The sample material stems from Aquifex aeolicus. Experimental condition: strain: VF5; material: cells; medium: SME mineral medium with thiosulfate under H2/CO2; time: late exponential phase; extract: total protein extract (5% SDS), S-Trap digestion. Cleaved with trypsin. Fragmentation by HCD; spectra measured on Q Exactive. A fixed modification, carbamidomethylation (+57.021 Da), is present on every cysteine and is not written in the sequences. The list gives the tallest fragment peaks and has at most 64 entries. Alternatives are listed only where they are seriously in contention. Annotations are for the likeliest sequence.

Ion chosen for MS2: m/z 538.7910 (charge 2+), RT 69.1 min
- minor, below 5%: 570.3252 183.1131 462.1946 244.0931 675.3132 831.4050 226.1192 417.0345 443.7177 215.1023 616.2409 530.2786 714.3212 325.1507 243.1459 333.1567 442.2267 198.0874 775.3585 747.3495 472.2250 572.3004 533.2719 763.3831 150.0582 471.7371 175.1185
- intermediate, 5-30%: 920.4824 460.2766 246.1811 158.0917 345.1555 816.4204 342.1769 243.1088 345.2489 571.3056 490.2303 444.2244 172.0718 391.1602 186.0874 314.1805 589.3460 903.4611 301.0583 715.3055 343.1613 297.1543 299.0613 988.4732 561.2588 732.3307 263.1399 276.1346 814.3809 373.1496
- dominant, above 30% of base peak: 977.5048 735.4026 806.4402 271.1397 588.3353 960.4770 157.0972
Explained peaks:
y(9) 977.5048
y(6) 735.4026
y(7) 806.4402
b(3) 271.1397
y(5) 588.3353
y(9)-NH3 960.4770
b(2) 157.0972
y(8) 920.4824
y(4) 460.2766
y(2) 246.1811
int. NA-CO 158.0917
b(4) 342.1769
int. GNA 243.1088
y(3) 345.2489
y(5)-NH3 571.3056
int. FQDV 490.2303
int. GN 172.0718
int. FQD 391.1602
int. NA 186.0874
a(4) 314.1805
y(8)-NH3 903.4611
b(7)-NH3 715.3055
int. QDV 343.1613
b(7) 732.3307
int. FQ 276.1346
y(5)-H2O 570.3252
int. AFQD 462.1946
int. QD 244.0931
b(8) 831.4050
int. DV 215.1023
precursor-NH3^2 530.2786
b(7)-H2O 714.3212
b(4)-NH3 325.1507
a(3) 243.1459
int. NAF 333.1567
int. QDVV 442.2267
Interpretation: VGNAFQDVVK
Confidence: very strong, 99%
Theoretical neutral mass: 1075.5662 Da | Mass error: +1.1 ppm | Matched intensity: 81% | Bonds covered: 8 of 9 | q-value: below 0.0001 | Taxon: Aquifex aeolicus | Residues the ladder does not order: V9-K10